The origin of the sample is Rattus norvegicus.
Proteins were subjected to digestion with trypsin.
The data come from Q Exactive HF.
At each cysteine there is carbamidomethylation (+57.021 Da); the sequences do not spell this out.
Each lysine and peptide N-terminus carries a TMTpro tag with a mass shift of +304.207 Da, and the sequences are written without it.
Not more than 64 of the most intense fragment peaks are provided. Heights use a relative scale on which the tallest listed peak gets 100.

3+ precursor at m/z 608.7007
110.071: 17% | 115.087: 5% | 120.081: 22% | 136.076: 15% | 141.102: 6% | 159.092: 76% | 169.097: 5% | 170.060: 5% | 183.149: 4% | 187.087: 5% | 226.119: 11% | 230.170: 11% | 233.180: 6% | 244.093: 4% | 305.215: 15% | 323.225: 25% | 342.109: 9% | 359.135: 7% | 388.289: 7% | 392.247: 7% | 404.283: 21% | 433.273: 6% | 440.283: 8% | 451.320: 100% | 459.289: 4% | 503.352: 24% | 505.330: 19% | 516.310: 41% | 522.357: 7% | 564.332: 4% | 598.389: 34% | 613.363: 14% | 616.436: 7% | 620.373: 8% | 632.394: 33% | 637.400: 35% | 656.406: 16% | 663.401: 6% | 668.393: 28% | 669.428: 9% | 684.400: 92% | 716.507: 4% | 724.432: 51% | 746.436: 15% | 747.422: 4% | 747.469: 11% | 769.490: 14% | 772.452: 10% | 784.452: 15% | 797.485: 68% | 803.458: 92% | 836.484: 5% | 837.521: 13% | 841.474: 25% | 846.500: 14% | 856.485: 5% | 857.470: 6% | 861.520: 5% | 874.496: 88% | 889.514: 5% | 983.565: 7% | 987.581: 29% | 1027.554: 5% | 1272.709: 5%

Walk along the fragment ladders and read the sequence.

The precursor ion (m/z 608.7007, charge 3+) has a neutral mass of 1823.080 Da.

Start at 19.018 (water plus a proton) and follow the y series from the C-terminus:
y1 451.320: +432.302 = K(+304.21)
y2 637.400: +186.080 = W
y3 724.432: +87.032 = S
y4 837.521: +113.089 = L/I
Step from the last y ion to MH+: 986.57 = a stretch of undetermined residues

In the b series, reading runs from the N-terminus and begins at a proton (1.007):
b1 404.283: +403.276 = V with the terminal +304.21
b2 503.352: +99.069 = V
b3 632.394: +129.042 = E
b4 746.436: +114.042 = N
b5 803.458: +57.022 = G
b6 874.496: +71.038 = A
b7 987.581: +113.085 = L/I

The peptide that matches is VVENGALLSWK, with a calculated mass of 1823.080 Da. Caveat: nothing in these steps tells L from I.

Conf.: firm, 99%
Annotated peaks: 451.320 is y1, 637.400 is y2, 724.432 is y3, 837.521 is y4, 404.283 is b1, 503.352 is b2, 632.394 is b3, 746.436 is b4, 803.458 is b5, 874.496 is b6, 987.581 is b7, 620.373 is y2-NH3, 856.485 is b6-H2O, 857.470 is b6-NH3, 846.500 is a6, 244.093 is int EN, 159.092 is W immonium, 305.215 is cleaved tag